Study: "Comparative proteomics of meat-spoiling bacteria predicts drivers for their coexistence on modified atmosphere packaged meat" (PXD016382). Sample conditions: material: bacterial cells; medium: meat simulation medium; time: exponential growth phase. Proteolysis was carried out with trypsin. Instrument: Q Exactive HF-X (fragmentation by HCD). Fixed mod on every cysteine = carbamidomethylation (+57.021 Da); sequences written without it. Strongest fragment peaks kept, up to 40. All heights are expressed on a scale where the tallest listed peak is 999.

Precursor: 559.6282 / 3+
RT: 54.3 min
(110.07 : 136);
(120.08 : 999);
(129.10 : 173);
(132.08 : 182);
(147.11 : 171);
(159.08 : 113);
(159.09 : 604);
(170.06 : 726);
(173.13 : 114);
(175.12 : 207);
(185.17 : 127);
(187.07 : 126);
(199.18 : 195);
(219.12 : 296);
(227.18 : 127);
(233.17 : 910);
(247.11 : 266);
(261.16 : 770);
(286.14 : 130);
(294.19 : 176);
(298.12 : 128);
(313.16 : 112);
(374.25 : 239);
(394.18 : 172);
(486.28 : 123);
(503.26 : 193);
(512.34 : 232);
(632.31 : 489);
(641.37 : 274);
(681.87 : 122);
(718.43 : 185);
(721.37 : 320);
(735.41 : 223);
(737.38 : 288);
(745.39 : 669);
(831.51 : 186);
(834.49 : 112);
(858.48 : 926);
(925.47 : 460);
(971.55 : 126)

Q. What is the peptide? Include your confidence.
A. WQYVEHVAQEIFK (prob. 99%)

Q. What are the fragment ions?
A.
ion	m/z
Imm-H	110.07
Imm-F	120.08
y1-18	129.10
y1	147.11
Imm-W	159.09
y2	294.19
b2-17	298.12
y8^2	486.28
y11^2	681.87
y6	735.41
y12-17^2	737.38
y7	834.49
y8	971.55

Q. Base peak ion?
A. That's Imm-F at m/z 120.08, in other words the immonium ion of phenylalanine.